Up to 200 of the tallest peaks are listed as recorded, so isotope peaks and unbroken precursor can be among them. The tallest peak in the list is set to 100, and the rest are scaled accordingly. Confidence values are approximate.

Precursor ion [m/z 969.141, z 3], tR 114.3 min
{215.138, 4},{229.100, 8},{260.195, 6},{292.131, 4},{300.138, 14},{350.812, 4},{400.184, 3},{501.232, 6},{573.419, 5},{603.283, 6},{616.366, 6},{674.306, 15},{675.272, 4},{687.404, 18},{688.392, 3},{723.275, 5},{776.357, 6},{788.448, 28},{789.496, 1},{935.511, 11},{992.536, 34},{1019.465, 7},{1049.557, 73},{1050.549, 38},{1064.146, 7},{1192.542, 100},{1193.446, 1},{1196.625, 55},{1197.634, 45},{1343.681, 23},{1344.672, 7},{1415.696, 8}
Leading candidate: ELSYQATGDLNPMAAFFGGFTAQEVLK [90%]
Modified residues: none
Theoretical neutral mass: 2904.4004 Da
Share of listed intensity explained: 80%
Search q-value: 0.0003
Protein: Ubiquitin-activating enzyme E1 1 (SMACR_01774, A0A8S9A3E3)
Protein positions: 361-387
Protein's organism: Sordaria macrospora
Explained peaks: 215.138 (a2); 229.100 (int PM); 260.195 (y2); 300.138 (int PMA); 400.184 (int GDLN); 616.366 (y5); 674.306 (b6-H2O); 687.404 (y6); 788.448 (y7); 935.511 (y8); 992.536 (y9); 1049.557 (y10); 1192.542 (b11); 1196.625 (y11); 1197.634 (y11+i); 1343.681 (y12)

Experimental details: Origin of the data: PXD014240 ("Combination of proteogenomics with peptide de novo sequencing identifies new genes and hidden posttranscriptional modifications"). This sample is of Sordaria macrospora origin. Experimental condition: strain: R19027 (wild type); genotype: wild type; genome: PRJNA391581; material: mycelium; time: 7 days; medium: BMM liquid medium; method: trypsin digestion, pH 8. Digest: trypsin.